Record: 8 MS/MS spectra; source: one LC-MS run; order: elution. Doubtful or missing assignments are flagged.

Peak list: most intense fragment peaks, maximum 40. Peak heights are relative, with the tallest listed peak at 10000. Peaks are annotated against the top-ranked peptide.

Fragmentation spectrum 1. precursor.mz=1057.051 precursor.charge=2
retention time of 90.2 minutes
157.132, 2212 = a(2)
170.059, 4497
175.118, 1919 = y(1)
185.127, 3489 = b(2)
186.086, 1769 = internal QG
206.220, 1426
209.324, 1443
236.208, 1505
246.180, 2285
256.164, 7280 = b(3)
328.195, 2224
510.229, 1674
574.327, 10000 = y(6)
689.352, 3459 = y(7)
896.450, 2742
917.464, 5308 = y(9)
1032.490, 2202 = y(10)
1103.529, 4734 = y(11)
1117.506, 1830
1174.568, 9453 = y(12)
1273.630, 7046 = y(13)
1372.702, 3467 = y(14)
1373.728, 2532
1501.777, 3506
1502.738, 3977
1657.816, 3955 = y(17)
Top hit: ALAAQGVEVVAADLDDGASLAR with an M+1 precursor (confidence 0.99)
Theoretical neutral mass: 2111.0859 Da; Species: Nitrospira moscoviensis

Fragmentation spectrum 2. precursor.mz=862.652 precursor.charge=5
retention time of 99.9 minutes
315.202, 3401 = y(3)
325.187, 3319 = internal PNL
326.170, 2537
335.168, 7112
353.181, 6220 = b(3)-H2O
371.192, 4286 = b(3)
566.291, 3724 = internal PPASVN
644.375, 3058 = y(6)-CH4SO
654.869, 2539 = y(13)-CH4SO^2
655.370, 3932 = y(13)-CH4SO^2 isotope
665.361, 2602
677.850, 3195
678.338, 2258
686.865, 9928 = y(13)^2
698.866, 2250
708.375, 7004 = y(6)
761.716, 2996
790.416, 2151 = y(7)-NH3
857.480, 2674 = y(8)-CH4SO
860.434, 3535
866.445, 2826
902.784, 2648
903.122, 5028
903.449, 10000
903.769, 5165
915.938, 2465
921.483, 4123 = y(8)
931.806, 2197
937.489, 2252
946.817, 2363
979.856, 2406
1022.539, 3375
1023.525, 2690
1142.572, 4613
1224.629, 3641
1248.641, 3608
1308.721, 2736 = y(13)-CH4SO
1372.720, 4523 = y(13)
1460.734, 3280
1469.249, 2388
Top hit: QEIAPNLKPGSYLAFGHGFNIHFGQIVPPASVNVFM[Oxidation]VAPK with an M+1 precursor (confidence 0.45); QEIAPN[Deamidated]LKPGSYLAFGHGFNIHFGQIVPPASVNVFM[Oxidation]VAPK (confidence 0.05); QEIAPNLKPGSYLAFGHGFN[Deamidated]IHFGQIVPPASVNVFM[Oxidation]VAPK (confidence 0.05)
The 1 Da shift has two readings: isotope or deamidation.

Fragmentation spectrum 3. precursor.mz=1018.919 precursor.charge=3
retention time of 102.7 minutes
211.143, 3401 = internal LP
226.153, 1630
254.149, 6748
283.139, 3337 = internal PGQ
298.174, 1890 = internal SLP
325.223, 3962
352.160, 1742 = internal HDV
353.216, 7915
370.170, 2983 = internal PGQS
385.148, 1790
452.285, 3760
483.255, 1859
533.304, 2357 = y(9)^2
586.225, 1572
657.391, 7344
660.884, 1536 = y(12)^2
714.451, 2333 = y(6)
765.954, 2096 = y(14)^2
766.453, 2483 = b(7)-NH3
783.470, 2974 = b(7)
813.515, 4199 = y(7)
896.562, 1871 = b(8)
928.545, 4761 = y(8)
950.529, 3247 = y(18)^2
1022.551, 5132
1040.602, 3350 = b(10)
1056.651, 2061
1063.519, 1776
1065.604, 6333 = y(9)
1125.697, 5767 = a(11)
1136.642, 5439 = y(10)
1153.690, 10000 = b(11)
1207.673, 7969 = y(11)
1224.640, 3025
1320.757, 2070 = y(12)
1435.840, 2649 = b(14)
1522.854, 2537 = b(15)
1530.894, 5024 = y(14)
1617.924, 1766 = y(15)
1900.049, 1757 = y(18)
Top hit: LREISALLGSLPGQSPLIAAHDVALLIER with an M+2 precursor (confidence 0.90)
Theoretical neutral mass: 3051.7445 Da; Species: Nitrospira moscoviensis

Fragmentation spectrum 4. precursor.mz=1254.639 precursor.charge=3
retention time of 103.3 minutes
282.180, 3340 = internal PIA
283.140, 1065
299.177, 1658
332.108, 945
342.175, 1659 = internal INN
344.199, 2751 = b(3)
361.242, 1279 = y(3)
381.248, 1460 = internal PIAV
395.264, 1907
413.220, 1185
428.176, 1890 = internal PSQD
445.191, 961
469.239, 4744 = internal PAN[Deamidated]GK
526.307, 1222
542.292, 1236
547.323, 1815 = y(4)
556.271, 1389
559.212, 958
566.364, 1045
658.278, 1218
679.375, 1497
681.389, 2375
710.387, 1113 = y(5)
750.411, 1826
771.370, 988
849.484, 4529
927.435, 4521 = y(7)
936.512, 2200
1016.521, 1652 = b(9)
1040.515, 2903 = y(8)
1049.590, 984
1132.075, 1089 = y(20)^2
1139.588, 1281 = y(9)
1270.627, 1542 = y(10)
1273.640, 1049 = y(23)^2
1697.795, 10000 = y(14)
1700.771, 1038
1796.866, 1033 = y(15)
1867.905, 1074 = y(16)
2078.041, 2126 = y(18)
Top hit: VLMMSINNILSPAN[Deamidated]GKPIAVPSQDMVLGC[Carbamidomethyl]YWLTK (confidence 0.90)
Theoretical neutral mass: 3760.9065 Da; Species: Nitrospira moscoviensis

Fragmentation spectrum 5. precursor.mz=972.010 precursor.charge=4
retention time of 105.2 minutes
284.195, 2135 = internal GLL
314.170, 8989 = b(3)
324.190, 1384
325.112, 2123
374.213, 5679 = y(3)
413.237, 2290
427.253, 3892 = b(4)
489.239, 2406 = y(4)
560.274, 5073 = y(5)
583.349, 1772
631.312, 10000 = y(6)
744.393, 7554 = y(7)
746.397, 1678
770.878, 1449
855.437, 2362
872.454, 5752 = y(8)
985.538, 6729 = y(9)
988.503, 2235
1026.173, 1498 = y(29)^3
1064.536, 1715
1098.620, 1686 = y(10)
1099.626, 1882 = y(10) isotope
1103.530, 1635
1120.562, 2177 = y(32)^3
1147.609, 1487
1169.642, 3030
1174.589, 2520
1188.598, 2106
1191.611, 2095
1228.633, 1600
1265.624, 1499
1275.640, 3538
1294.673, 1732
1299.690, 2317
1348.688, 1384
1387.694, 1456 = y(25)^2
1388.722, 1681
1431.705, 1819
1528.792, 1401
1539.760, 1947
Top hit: ALELVGLLAGSSPKPADEIESMKDLEALLQLAADAQR and a sodium ion in place of a proton (+21.982 Da), position not fixed by the fragments (confidence 0.40)

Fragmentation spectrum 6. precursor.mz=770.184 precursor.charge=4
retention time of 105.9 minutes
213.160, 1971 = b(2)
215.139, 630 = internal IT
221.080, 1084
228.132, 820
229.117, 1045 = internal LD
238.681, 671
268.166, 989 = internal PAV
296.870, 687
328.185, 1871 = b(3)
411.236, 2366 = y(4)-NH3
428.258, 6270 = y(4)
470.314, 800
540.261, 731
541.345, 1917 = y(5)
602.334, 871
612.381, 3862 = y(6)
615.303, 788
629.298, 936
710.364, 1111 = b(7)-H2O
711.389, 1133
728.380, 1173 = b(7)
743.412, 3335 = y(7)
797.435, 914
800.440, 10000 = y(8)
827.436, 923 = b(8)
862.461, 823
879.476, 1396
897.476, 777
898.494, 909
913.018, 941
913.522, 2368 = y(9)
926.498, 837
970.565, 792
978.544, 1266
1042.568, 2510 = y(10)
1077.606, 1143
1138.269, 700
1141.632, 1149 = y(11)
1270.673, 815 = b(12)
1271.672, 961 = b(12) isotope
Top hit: VLDAETVVVGMRPAVAITLVELGMALPGVR with an M+1 precursor (confidence 0.90)
Theoretical neutral mass: 3075.7188 Da; Species: Nitrospira moscoviensis

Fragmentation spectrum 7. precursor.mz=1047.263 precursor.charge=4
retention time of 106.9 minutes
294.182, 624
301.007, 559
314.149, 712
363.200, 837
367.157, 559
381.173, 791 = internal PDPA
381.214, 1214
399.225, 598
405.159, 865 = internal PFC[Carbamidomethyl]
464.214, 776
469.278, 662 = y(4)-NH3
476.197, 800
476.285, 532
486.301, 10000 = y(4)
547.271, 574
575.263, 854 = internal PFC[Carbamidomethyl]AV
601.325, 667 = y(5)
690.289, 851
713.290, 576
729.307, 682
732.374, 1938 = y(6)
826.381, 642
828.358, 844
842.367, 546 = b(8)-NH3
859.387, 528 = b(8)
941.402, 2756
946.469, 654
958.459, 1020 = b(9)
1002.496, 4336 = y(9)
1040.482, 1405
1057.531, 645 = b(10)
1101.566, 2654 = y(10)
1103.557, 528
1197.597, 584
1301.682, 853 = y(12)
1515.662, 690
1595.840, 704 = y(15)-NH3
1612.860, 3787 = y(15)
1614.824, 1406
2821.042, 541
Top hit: AINNSDMLVVPDPATAC[Carbamidomethyl]LDPFC[Carbamidomethyl]AVPTLSLVGNVMDPITR with an M+2 precursor (confidence 0.90)
Theoretical neutral mass: 4183.0462 Da; Species: Nitrospira moscoviensis

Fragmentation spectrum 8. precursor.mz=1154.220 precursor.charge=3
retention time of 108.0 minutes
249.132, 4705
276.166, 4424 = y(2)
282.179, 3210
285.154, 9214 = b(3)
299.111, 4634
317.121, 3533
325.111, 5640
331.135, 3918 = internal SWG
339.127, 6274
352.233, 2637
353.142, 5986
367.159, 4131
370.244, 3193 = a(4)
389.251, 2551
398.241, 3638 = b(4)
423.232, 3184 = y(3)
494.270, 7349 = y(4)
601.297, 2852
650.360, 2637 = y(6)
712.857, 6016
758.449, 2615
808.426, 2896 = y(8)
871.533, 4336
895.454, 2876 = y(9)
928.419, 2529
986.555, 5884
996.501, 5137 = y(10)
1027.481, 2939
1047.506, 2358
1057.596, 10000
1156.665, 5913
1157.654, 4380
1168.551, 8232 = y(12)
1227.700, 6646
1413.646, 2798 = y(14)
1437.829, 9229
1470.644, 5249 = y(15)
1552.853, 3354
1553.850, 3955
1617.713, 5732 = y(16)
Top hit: LNGIPDSWGTAVNVVAM[Oxidation]VFGNMGDTSGTGVAFTR with an M+3 precursor (confidence 0.90)
Theoretical neutral mass: 3456.6442 Da; Species: Nitrospira moscoviensis

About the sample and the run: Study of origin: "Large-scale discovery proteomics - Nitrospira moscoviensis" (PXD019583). The sample was sourced from Nitrospira moscoviensis. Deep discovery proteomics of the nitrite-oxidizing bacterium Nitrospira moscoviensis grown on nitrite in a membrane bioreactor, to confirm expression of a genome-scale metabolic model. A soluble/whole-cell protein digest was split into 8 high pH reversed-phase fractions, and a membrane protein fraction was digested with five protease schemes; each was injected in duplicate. The sample: run type: fraction series; strain: M-1; genome: NZ_CP011801.1; material: cells; medium: NOB mineral salts medium with nitrite; setting: membrane bioreactor, steady state; extract: soluble protein fraction, high pH reversed-phase fractionated; fraction: high pH fraction 8. Peptides were generated by digestion with trypsin. Measurements were performed with Q Exactive as the instrument.